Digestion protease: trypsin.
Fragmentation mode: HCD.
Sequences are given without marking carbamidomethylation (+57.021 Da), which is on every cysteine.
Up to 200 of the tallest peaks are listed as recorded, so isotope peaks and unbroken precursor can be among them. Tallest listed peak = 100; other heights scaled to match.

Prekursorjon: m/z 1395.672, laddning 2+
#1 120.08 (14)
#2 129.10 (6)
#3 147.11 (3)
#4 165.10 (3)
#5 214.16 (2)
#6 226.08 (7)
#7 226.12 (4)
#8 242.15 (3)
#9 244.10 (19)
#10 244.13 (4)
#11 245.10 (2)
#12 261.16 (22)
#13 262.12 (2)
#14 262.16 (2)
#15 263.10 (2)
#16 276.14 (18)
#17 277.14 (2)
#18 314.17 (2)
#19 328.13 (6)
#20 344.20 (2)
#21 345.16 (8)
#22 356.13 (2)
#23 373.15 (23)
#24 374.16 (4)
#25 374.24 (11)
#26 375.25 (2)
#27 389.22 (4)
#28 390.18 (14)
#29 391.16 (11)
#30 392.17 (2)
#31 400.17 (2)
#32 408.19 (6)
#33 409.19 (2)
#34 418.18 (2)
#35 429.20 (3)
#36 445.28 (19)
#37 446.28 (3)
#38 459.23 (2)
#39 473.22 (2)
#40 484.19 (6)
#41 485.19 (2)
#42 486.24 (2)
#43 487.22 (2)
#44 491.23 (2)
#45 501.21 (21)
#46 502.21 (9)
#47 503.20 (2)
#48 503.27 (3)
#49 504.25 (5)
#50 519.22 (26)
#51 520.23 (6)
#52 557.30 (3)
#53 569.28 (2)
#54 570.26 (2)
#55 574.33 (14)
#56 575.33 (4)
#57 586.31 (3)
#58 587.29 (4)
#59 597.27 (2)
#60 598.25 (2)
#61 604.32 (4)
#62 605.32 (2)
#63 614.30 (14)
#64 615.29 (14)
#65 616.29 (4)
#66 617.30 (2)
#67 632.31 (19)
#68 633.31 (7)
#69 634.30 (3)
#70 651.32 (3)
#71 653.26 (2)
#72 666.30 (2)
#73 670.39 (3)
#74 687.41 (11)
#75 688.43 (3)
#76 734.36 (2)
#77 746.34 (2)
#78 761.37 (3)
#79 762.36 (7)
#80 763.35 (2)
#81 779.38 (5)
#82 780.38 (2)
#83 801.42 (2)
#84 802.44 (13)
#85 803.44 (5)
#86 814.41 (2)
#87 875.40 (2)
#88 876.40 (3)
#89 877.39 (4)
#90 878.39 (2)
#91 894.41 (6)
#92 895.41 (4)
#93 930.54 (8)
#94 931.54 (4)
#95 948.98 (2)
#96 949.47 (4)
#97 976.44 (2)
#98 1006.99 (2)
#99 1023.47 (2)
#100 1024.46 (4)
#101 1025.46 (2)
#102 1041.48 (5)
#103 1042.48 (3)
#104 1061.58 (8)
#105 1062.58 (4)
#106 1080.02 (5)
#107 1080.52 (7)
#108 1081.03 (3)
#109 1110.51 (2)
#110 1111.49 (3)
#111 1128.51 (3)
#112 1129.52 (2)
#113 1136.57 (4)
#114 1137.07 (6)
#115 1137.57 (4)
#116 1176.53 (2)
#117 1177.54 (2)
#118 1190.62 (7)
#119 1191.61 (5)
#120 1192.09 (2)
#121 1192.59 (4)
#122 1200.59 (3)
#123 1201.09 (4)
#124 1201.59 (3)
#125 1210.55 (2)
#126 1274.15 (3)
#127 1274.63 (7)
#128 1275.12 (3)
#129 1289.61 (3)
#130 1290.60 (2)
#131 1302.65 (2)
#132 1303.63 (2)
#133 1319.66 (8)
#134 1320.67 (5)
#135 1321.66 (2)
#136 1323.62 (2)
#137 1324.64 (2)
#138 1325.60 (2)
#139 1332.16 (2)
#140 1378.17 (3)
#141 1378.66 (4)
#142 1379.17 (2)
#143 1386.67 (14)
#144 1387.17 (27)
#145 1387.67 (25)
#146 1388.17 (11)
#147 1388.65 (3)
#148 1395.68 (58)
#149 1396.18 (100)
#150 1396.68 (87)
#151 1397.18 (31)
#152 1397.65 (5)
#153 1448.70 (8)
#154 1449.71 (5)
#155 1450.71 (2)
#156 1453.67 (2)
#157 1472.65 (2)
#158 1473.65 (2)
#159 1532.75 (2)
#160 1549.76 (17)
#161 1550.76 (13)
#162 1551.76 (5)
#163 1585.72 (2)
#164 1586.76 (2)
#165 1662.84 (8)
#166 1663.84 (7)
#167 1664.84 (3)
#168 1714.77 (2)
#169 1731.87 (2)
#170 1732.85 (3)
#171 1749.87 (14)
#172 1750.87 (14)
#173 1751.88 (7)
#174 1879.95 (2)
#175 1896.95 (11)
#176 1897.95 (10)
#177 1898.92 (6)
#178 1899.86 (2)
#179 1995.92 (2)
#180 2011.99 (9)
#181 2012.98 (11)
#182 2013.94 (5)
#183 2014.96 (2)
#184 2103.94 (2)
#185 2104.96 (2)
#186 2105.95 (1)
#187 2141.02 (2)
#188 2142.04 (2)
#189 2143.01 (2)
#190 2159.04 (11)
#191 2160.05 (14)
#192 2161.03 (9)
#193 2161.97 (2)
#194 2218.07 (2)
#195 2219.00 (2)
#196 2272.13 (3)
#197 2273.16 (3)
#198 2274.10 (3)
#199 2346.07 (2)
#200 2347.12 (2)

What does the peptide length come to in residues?
Its length is 23 residues.

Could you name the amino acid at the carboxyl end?
Lysine, written K.

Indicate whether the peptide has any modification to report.
None to report.

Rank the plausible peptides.
ENFQIFDFSLTEEEMKDIEALNK
Estimated confidence: firm, 99%
Not ruled out: none found

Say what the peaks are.
1396.18: precursor++ 13C, 1396.68: precursor++ 13C2, 1395.68: precursor++, 1397.18: precursor++ 13C3, 1387.17: precursor-NH3++, 519.22: b4+, 1387.67: precursor-NH3++ 13C, 373.15: b3-H2O+, 261.16: y2+, 501.21: b4-H2O+, 632.31: b5+, 244.10: b2+, 445.28: y4+, 276.14: FQ internal, 1549.76: y13+, 120.08: immonium F, 2160.05: y18+ 13C, 614.30: b5-H2O+, 1749.87: y15+, 1386.67: precursor-H2O++, 390.18: NFQ internal, 615.29: b5-NH3+, 574.33: y5+, 1750.87: y15+ 13C, 1550.76: y13+ 13C, 802.44: y7+, 391.16: b3+, 1388.17: precursor-NH3++ 13C2, 374.24: y3+, 2159.04: y18+, 2012.98: y17+ 13C, 687.41: y6+, 1896.95: y16+, 1897.95: y16+ 13C, 2011.99: y17+, 1061.58: y9+, 930.54: y8+, 1319.66: y11+, 1448.70: y12+, 1662.84: y14+, 1190.62: y10+, 1751.88: y15+ 13C2, 633.31: b5+ 13C, 762.36: b6-NH3+, 226.08: b2-H2O+, 1663.84: y14+ 13C, 1080.52: y18++ 13C, 129.10: y1-H2O+, 520.23: b4+ 13C, 894.41: b7+, 1137.07: y19++ 13C, 504.25: QIFD internal, 1551.76: y13+ 13C2, 803.44: y7+ 13C, 1320.67: y11+ 13C, 1080.02: y18++, 779.38: b6+, 1041.48: b8+, 1449.71: y12+ 13C, 1024.46: b8-NH3+, 616.29: b5-NH3+ 13C, 604.32: a5+, 1192.59: y20-NH3++ 13C, 244.13: y2-NH3+, 1062.58: y9+ 13C, 1201.09: y20++ 13C, 1136.57: y19++, 877.39: b7-NH3+, 895.41: b7+ 13C, 575.33: y5+ 13C, 389.22: FQI internal, 931.54: y8+ 13C, 1137.57: y19++ 13C2, 374.16: b3-H2O+ 13C, 1081.03: y18++ 13C2, 446.28: y4+ 13C, 1128.51: b9+, 876.40: b7-H2O+, 1664.84: y14+ 13C2, 1200.59: y20++, 1201.59: y20++ 13C2, 147.11: y1+, 1042.48: b8+ 13C, 429.20: DIEA internal, 761.37: b6-H2O+, 2272.13: y19+, 1111.49: b9-NH3+, 670.39: y6-NH3+, 503.27: NFQI internal, 1732.85: y15-NH3+, 242.15: QI internal, 557.30: y5-NH3+, 2103.94: b17+, 392.17: b3+ 13C, 1321.66: y11+ 13C2, 780.38: b6+ 13C, 948.98: y16++, 2104.96: b17+ 13C, 1025.46: b8-NH3+ 13C, 1023.47: b8-H2O+, 605.32: a5+ 13C, 263.10: FD internal, 214.16: QI-CO internal, 277.14: FQ internal 13C, 617.30: b5-NH3+ 13C2, 245.10: b2+ 13C, 878.39: b7-NH3+ 13C, 1192.09: y20-NH3++, 1324.64: b11-H2O+, 375.25: y3+ 13C, 262.16: y2+ 13C, 1453.67: b12-H2O+, 1450.71: y12+ 13C2, 2141.02: y18-H2O+, 2142.04: y18-H2O+ 13C, 262.12: NF internal, 314.17: IEA internal, 1731.87: y15-H2O+, 1129.52: b9+ 13C, 491.23: a4+, 2346.07: b19+, 2105.95: b17+ 13C2

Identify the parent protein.
Aldo-keto reductase family 1 member D1 (AKR1D1, P51857), residues 282 to 304.